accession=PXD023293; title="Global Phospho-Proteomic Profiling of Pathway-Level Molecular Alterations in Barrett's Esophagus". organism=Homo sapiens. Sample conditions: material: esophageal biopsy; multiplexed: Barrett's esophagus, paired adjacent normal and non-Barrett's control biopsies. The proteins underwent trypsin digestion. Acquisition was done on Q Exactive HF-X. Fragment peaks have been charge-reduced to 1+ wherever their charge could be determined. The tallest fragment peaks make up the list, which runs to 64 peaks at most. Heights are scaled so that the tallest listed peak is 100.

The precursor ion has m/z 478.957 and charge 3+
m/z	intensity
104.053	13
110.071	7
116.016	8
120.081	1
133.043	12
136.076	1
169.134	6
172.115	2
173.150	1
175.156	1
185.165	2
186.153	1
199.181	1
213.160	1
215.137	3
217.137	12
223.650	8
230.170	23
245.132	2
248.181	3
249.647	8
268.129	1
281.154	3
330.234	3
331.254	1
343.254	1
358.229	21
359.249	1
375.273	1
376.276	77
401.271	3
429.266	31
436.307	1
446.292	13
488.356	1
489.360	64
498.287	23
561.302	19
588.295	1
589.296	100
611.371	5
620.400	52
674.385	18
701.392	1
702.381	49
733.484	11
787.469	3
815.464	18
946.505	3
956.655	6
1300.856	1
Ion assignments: {"y1": 376.28, "y2": 489.36, "y3": 620.40, "y4": 733.48, "b1": 358.23, "b2": 429.27, "b3": 589.30, "b4": 702.38, "b5": 815.46, "b6": 946.51, "y1-17": 359.25, "a1": 330.23, "a2": 401.27, "a3": 561.30, "a4": 674.39, "a5": 787.47, "internal-LM-28": 217.14, "internal-LM": 245.13, "imm M": 104.05, "imm C(cam)": 133.04, "whole tag": 230.17}
Proposed peptide: [+229.1629]-QAC[+57.0215]ILMIK[+229.1629]
Reliability: confident, 99%
Other candidates: none
Elemental formula: C58[13C]8H117N13[15N]2O15S2; Intensity explained: 82%; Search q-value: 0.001; From protein: Myosin-11 (MYH11, P35749); Protein positions: 745-752; Organism: Homo sapiens; Neutral mass: 1433.849 Da; Order taken from the database: none